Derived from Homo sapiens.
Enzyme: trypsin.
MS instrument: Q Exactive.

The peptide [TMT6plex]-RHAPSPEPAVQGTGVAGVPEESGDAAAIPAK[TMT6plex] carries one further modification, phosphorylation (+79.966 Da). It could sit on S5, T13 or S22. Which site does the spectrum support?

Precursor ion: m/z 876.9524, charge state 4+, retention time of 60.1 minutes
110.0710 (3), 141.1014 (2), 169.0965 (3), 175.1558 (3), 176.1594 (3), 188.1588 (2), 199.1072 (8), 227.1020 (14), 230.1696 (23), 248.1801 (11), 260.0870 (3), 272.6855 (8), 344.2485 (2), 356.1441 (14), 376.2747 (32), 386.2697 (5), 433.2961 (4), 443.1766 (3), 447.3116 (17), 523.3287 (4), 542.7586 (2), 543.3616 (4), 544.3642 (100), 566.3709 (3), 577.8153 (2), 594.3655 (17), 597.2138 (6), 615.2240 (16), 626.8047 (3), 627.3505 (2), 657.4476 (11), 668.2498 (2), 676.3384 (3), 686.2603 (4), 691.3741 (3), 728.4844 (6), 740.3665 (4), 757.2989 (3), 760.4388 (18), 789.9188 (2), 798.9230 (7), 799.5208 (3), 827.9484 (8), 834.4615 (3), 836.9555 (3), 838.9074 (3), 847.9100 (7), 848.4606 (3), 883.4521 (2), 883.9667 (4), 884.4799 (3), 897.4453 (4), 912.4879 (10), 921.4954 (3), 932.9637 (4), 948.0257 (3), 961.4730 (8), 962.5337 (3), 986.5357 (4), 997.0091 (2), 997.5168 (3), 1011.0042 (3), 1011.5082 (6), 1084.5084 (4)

The modification is placed on S5, which gives [TMT6plex]-RHAPS[Phospho]PEPAVQGTGVAGVPEESGDAAAIPAK[TMT6plex]. It is S5, and not T13, that fits b9++ at 626.8047, b11++ at 740.3665 and b7 at 1084.5084. Looking at b14++ at 847.9100, b17++ at 961.4730 and b7 at 1084.5084, the match is with S5, not with S22.

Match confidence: firm, 99%
Annotated peaks: 110.07 is imm. H, 141.10 is int(AP-CO), 169.10 is int(AP), 199.11 is int(PE-CO), 227.10 is int(PE), 230.17 is tag ion, 260.09 is int(SGD), 272.69 is y3++, 356.14 is int(PEE), 376.27 is y1, 386.27 is b1, 443.18 is int(PEES), 447.31 is y2, 523.33 is b2, 542.76 is b7++, 544.36 is y3, 566.37 is a3, 577.82 is b9-H3PO4++, 594.37 is b3, 615.22 is int(PEESGD), 626.80 is b9++, 627.35 is b10-H3PO4++, 657.45 is y4, 676.34 is b10++, 691.37 is b11-H3PO4++, 728.48 is y5, 740.37 is b11++, 760.44 is b5-H3PO4, 798.92 is b14-H3PO4++, 799.52 is y6, 838.91 is b14-H2O++, 847.91 is b14++, 848.46 is b15-H3PO4++, 897.45 is b15++, 912.49 is b17-H3PO4++, 932.96 is b16++, 961.47 is b17++, 986.54 is b7-H3PO4, 1011.00 is b18++, 1011.51 is b18++ isotope, 1084.51 is b7